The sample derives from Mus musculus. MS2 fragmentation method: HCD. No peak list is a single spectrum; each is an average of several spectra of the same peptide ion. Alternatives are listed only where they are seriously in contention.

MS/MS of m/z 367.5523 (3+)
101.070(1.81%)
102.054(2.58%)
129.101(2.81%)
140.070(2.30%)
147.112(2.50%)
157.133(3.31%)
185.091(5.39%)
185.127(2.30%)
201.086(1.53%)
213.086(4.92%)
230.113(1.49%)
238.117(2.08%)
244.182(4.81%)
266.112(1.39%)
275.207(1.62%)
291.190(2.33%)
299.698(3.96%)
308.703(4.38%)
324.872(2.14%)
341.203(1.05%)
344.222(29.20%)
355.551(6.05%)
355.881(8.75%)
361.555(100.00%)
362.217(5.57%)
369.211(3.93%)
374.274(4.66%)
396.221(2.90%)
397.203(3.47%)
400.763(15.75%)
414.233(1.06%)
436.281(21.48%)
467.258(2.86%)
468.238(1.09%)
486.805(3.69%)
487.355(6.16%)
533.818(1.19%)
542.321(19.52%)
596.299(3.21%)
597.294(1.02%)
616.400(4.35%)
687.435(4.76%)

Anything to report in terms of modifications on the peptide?
None.

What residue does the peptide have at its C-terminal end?
Lysine, symbol K.

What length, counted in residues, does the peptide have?
A total of 10 residues.

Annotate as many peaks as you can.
{"147.11": "y(1)", "487.36": "y(4)", "244.18": "y(4)++", "616.40": "y(5)", "308.70": "y(5)++", "687.44": "y(6)", "344.22": "y(6)++", "400.76": "y(7)++", "436.28": "y(8)++", "291.19": "y(8)+++", "486.81": "y(9)++", "324.87": "y(9)+++", "230.11": "b(2)", "414.23": "b(4)", "299.70": "y(5)-H2O++", "213.09": "b(2)-NH3", "396.22": "b(4)-H2O", "397.20": "b(4)-NH3", "467.26": "b(5)-H2O", "468.24": "b(5)-NH3", "596.30": "b(6)-H2O", "597.29": "b(6)-NH3", "101.07": "a(1)", "361.56": "precursor-H2O+++"}

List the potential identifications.
1. QTALAERALK	firm, 99%